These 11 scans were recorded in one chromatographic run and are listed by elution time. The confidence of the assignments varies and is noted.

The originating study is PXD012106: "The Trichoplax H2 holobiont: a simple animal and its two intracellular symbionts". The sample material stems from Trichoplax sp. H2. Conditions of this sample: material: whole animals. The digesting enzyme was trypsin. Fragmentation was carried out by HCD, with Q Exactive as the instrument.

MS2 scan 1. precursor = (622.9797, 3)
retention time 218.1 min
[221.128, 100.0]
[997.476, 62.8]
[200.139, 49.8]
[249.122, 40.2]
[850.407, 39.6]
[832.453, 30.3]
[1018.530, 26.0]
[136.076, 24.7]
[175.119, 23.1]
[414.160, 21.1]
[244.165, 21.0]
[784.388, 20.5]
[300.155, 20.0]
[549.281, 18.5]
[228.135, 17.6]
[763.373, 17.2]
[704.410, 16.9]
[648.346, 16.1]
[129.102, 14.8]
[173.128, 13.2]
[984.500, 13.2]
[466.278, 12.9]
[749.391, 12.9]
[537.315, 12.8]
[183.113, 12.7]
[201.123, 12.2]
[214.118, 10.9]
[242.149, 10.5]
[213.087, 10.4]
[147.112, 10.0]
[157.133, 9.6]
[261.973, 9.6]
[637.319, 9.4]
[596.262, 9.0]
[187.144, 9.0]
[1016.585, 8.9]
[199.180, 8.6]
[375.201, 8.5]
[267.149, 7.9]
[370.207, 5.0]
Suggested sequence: AGLQPSNDVTVFYETPK at M+1
P(correct): 0.85
Close rivals: something else - 0.15
Mods: none; Observed mass: 1865.917 Da (M+1 peak)
Ions assigned: 147.11 y1, 244.17 y2, 637.32 y5, 784.39 y6, 984.50 y8, 242.15 b3, 370.21 b4, 129.10 y1-H2O, 136.08 Y immonium

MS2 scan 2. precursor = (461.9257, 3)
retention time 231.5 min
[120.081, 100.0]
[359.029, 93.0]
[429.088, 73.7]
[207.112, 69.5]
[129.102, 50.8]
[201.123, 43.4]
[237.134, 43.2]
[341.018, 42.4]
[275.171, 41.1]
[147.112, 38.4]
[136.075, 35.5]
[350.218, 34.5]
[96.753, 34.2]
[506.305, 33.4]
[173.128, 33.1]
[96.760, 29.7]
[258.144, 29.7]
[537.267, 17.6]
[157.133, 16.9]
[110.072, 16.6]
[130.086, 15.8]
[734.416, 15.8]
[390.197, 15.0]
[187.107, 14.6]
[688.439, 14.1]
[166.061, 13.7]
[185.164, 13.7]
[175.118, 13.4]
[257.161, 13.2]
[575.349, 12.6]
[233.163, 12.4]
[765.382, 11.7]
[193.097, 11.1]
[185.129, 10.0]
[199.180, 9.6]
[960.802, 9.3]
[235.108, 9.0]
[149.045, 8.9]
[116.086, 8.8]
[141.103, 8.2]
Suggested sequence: VHLVGIDIFN(+0.98)QK
P(correct): 0.99
Close rivals: nothing close
Mods: deamidation on N10; Precursor mass error: -0.4 ppm; Observed mass: 1382.755 Da
Ions assigned: 147.11 y1, 275.17 y2, 390.20 y3, 537.27 y4, 765.38 y6, 237.13 b2, 350.22 b3, 506.31 b5, 734.42 b7, 129.10 y1-H2O, 130.09 y1-NH3, 257.16 y2-H2O, 258.14 y2-NH3, 110.07 H immonium, 120.08 F immonium

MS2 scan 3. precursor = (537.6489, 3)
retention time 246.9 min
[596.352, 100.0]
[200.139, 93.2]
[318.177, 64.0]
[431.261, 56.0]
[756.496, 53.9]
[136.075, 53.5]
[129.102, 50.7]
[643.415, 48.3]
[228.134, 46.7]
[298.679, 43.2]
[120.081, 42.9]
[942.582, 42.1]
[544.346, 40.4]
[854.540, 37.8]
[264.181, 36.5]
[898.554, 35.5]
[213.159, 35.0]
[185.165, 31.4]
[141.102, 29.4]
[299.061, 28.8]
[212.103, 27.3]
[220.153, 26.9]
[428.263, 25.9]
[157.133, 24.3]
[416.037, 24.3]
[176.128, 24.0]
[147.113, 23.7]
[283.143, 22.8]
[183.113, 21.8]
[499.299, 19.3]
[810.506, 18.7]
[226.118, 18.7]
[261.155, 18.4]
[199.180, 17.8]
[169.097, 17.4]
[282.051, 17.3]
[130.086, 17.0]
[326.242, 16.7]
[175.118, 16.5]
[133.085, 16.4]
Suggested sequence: NLTNPNTVIVLIGNK at M+1
P(correct): 0.99
Close rivals: nothing close
Mods: none; Observed mass: 1609.925 Da (M+1 peak)
Ions assigned: 147.11 y1, 261.16 y2, 318.18 y3, 431.26 y4, 544.35 y5, 643.42 y6, 756.50 y7, 499.30 y14+++, 228.13 b2, 129.10 y1-H2O, 130.09 y1-NH3, 200.14 a2, 326.24 IVL internal

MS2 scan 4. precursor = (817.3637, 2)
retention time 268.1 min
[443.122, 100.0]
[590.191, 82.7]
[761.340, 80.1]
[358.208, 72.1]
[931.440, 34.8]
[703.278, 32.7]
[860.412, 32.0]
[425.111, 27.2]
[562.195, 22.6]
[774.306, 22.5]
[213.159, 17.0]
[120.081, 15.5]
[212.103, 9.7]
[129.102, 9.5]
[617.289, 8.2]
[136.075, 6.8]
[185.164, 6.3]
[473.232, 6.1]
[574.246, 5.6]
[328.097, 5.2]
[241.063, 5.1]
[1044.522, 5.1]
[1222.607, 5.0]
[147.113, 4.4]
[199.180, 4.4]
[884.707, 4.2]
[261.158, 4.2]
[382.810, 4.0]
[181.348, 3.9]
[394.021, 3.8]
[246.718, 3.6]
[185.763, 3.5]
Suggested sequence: C(+39.99)PSDFLAVGSGSDPNK
P(correct): 0.75
Close rivals: something else - 0.25
Observed mass: 1632.713 Da
Ions assigned: 147.11 y1, 261.16 y2, 358.21 y3, 473.23 y4, 617.29 y6, 761.34 y8, 860.41 y9, 931.44 y10, 1044.52 y11, 241.06 b2, 328.10 b3, 443.12 b4, 590.19 b5, 703.28 b6, 774.31 b7, 129.10 y1-H2O, 425.11 b4-H2O, 562.20 a5, 212.10 PN internal, 120.08 F immonium

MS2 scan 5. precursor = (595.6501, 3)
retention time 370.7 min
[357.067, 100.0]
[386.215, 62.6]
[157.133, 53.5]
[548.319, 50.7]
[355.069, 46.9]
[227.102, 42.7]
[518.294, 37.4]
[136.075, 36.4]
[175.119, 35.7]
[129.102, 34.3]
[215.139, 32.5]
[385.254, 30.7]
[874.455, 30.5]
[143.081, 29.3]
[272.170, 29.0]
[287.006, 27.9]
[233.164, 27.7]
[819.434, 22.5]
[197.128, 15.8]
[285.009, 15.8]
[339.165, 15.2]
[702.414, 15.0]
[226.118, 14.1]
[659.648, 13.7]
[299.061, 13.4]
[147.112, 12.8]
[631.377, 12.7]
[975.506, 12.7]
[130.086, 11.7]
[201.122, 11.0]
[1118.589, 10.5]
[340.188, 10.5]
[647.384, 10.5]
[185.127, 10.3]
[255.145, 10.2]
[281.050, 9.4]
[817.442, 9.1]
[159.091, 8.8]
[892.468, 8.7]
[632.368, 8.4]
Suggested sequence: ELGGLPEITGDAIELTR at M+1
P(correct): 0.90
Close rivals: nothing close
Mods: none; Observed mass: 1783.928 Da (M+1 peak)
Ions assigned: 175.12 y1, 518.29 y4, 631.38 y5, 702.41 y6, 817.44 y7, 874.46 y8, 975.51 y9, 819.43 y16-NH3++, 339.17 b4-H2O, 892.47 b9-H2O, 215.14 a2, 340.19 LPE internal

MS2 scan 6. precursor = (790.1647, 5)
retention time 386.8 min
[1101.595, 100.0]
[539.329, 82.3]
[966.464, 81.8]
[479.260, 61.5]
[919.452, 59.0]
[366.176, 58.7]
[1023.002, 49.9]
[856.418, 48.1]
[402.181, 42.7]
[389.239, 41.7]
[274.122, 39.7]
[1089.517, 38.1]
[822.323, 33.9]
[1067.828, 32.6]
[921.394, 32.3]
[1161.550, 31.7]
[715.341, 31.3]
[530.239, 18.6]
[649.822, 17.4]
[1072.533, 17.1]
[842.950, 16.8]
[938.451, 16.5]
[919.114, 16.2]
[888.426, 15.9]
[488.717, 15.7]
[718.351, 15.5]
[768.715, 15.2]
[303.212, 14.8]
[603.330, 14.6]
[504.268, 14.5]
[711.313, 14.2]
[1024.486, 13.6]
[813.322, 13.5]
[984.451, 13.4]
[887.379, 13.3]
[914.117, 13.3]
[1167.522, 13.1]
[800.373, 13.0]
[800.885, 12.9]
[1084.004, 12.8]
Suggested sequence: C(+57.02)LQQSQESNDPHSNFQLGYIYHHGTGNTQVDLEK at M+2
P(correct): 0.85
Close rivals: something else - 0.15
Mods: carbamidomethylation on C1; Observed mass: 3945.787 Da (M+2 peak)
Ions assigned: 389.24 y3, 504.27 y4, 603.33 y5, 649.82 y12++, 718.35 y13++, 856.42 y15++, 966.46 y17++, 1023.00 y18++, 919.11 y24+++, 1024.49 y27+++, 274.12 b2, 402.18 b3, 530.24 b4, 813.32 b14++, 919.45 y24+++ 13C

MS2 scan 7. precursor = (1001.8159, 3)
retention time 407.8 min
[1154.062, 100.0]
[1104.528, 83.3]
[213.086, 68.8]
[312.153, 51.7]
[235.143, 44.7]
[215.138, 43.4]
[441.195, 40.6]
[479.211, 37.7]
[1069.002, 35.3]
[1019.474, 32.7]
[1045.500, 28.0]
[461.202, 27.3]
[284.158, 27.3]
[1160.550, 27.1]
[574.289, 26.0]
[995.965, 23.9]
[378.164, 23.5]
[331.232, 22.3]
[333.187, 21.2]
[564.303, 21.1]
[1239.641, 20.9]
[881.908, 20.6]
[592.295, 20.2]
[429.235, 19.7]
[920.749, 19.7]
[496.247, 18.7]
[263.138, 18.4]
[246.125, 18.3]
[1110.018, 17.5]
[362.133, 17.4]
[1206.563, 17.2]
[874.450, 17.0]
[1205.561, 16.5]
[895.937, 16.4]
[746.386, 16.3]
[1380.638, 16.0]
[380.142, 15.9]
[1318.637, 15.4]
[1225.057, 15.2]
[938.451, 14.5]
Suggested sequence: ELPDVETEVDIDVDN(+0.98)LEMAQHLYSAR at M+1
P(correct): 0.90
Close rivals: nothing close
Mods: deamidation on N15; Observed mass: 3002.426 Da (M+1 peak)
Ions assigned: 333.19 y3, 496.25 y4, 746.39 y6, 874.45 y7, 1205.56 y10, 1318.64 y11, 881.91 y15++, 938.45 y16++, 995.97 y17++, 1045.50 y18++, 1110.02 y19++, 1160.55 y20++, 1225.06 y21++, 1380.64 y24++, 215.14 a2, 312.15 PDV internal, 441.20 PDVE internal, 1206.56 y10 13C

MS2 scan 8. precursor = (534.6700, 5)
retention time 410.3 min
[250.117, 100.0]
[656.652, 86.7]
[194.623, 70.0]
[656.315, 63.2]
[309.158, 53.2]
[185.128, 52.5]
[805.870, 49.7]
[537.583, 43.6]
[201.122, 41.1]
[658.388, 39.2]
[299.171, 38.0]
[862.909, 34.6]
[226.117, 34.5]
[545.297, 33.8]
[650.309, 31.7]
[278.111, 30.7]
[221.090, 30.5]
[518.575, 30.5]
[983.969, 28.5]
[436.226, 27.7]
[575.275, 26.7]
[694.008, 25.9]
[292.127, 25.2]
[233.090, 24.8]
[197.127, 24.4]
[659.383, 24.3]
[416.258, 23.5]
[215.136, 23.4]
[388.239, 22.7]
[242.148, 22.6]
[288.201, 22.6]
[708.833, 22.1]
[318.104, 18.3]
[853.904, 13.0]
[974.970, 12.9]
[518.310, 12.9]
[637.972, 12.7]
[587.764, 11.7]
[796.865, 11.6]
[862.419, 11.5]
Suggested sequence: ALNYGAIGSVIGHEITHGFDNN(+0.98)GRR
P(correct): 0.85
Close rivals: something else - 0.15
Mods: deamidation on N22; Precursor mass error: +1.1 ppm; Observed mass: 2668.314 Da
Ions assigned: 388.24 y3, 194.62 y3++, 309.16 y5++, 587.76 y10++, 708.83 y12++, 518.58 y13+++, 805.87 y14++, 537.58 y14+++, 862.42 y15++, 575.28 y15+++, 983.97 y18++, 656.32 y18+++, 694.01 y19+++, 185.13 b2, 299.17 b3, 796.87 y14-H2O++, 853.90 y15-NH3++, 974.97 y18-H2O++, 197.13 IT-H2O internal, 215.14 IT internal, 221.09 YG internal, 242.15 GAI internal, 250.12 NY-CO internal, 278.11 NY internal, 292.13 YGA internal, 656.65 y18+++ 13C

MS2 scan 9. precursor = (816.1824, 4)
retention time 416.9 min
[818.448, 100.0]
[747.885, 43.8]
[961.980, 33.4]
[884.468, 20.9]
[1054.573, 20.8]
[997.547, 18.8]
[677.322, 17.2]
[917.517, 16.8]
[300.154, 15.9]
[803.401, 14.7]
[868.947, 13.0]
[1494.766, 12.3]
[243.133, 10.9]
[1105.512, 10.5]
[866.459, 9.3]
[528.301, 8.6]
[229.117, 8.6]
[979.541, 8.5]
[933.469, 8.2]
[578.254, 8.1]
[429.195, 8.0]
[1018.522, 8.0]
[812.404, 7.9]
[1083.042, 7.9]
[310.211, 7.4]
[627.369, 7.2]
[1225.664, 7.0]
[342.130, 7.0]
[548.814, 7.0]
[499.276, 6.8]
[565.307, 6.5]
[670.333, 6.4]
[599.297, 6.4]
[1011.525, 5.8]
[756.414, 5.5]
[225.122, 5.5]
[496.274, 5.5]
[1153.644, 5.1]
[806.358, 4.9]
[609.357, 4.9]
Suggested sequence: ITIAEVEQLVEIGELEPDEVHVPGVYVQR at M+1
P(correct): 0.99
Close rivals: nothing close
Mods: none; Observed mass: 3260.700 Da (M+1 peak)
Ions assigned: 565.31 y4, 818.45 y7, 917.52 y8, 1054.57 y9, 1153.64 y10, 1494.77 y13, 747.89 y13++, 812.40 y14++, 868.95 y15++, 933.47 y16++, 961.98 y17++, 1018.52 y18++, 1083.04 y19++, 528.30 b5, 627.37 b6, 756.41 b7, 884.47 b8, 997.55 b9, 1225.66 b11, 803.40 y14-H2O++, 310.21 b3-H2O, 609.36 b6-H2O, 866.46 b8-H2O, 979.54 b9-H2O, 225.12 EI-H2O internal, 229.12 EV internal, 243.13 EI internal, 300.15 AEV internal, 342.13 EPD internal, 429.20 AEVE internal, 578.25 PDEVH internal, 677.32 PDEVHV internal

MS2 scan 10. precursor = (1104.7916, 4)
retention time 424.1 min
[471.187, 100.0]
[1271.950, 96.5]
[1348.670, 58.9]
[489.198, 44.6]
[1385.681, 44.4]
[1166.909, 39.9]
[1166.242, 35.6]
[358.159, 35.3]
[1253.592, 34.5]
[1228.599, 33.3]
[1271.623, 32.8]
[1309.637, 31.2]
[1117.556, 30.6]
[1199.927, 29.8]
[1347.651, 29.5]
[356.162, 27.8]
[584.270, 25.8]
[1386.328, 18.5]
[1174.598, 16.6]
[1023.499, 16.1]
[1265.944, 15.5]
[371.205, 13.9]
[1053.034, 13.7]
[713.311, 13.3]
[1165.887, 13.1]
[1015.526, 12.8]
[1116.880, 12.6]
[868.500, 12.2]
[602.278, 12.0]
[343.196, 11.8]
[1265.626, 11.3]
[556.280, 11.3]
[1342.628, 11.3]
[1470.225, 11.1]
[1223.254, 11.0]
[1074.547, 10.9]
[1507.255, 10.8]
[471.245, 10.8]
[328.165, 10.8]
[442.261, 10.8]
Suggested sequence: EMIDLESTFEQLENEMKEINSNQEALNKNFLELTELK at M+2
P(correct): 0.55
Close rivals: something else - 0.45
Observed mass: 4415.137 Da (M+2 peak)
Ions assigned: 1053.03 y18++, 1116.88 y28+++, 1228.60 y31+++, 1271.62 y32+++, 1347.65 y34+++, 489.20 b4, 602.28 b5, 1342.63 b34+++, 356.16 b3-H2O, 471.19 b4-H2O, 584.27 b5-H2O, 713.31 b6-H2O, 358.16 DLE internal, 471.25 IDLE internal, 1271.95 y32+++ 13C

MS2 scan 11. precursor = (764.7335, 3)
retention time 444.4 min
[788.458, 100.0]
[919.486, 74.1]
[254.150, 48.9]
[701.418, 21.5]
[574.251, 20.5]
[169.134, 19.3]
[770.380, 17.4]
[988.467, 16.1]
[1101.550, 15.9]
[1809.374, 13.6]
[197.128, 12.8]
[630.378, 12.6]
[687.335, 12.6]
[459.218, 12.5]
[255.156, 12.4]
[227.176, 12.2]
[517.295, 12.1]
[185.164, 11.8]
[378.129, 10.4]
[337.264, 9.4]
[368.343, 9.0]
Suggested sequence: ASIPVFDDITEAIMSAIQEIK at M+1
P(correct): 0.90
Close rivals: nothing close
Mods: none; Observed mass: 2291.179 Da (M+1 peak)
Ions assigned: 517.30 y4, 630.38 y5, 701.42 y6, 919.49 y8, 254.15 b3-H2O, 169.13 PV-CO internal, 197.13 PV internal, 378.13 FDD internal, 459.22 PVFD internal, 574.25 PVFDD internal, 687.34 PVFDDI internal